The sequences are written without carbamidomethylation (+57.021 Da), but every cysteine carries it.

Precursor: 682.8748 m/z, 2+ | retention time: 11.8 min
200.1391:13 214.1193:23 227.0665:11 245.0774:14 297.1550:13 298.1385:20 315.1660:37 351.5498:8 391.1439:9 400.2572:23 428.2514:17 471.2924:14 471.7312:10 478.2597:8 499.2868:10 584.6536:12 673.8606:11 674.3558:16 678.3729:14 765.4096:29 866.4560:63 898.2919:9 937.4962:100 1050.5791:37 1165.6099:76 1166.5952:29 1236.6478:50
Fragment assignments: 478.2597 y4 | 678.3729 y5 | 765.4096 y6 | 866.4560 y7 | 937.4962 y8 | 1050.5791 y9 | 1165.6099 y10 | 1236.6478 y11 | 200.1391 b2 | 315.1660 b3 | 428.2514 b4 | 499.2868 b5 | 297.1550 b3-H2O | 298.1385 b3-NH3 | 400.2572 a4 | 471.2924 a5 | 673.8606 prec-H2O(2+) | 674.3558 prec-NH3(2+)
Top candidate: KADIATSK[+72.0211]TTTR - 75%; or another sequence or form - 25%

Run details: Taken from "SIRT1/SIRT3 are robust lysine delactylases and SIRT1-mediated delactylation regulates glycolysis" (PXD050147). Source organism: Homo sapiens. Recorded for this sample: strain: HepG2; material: cells; health: hepatoblastoma; genotype: SIRT1 knockout; extract: lysine lactylation peptide enrichment (pan anti-Kla). Enzyme used for proteolysis: trypsin. How were the spectra acquired? On Q Exactive HF, using HCD.